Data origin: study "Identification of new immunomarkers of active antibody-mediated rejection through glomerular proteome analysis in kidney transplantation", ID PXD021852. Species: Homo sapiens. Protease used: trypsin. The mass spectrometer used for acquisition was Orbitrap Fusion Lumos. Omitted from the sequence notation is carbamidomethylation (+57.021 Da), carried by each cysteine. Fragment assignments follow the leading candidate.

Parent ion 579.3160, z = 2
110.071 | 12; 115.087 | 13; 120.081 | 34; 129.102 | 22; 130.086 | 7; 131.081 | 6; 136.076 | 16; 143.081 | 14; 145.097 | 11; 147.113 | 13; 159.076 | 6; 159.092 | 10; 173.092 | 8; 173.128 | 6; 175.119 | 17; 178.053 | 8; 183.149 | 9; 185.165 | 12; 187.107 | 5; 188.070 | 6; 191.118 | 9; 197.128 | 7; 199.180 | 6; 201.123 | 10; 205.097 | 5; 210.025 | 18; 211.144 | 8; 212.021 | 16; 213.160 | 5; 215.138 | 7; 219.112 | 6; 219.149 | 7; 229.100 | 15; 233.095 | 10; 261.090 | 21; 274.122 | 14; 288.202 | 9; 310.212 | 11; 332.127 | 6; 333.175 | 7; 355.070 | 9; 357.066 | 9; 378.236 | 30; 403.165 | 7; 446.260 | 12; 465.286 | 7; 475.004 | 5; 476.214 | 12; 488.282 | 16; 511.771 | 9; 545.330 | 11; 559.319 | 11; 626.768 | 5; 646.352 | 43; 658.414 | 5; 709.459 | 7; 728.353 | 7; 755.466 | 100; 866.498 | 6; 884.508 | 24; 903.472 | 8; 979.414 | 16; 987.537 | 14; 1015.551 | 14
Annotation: 147.113 [y1] | 333.175 [y3] | 446.260 [y4] | 545.330 [y5] | 658.414 [y6] | 755.466 [y7] | 378.236 [y7^2] | 884.508 [y8] | 1015.551 [y9] | 143.081 [b2] | 274.122 [b3] | 403.165 [b4] | 129.102 [y1-H2O] | 130.086 [y1-NH3] | 201.123 [y2-NH3] | 866.498 [y8-H2O] | 115.087 [a2] | 310.212 [internal PIV] | 332.127 [internal AME]
Match: AAMEPIVIS[Formyl]AK (prob. 90%)
Molecular formula: C51H88N12O16S; Matched intensity: 40%; Cleavages seen: 8 of 10; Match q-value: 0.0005; Protein: Talin-1 (TLN1, Q9Y490); Residues: 1594-1604; Order taken from the database: S9-A10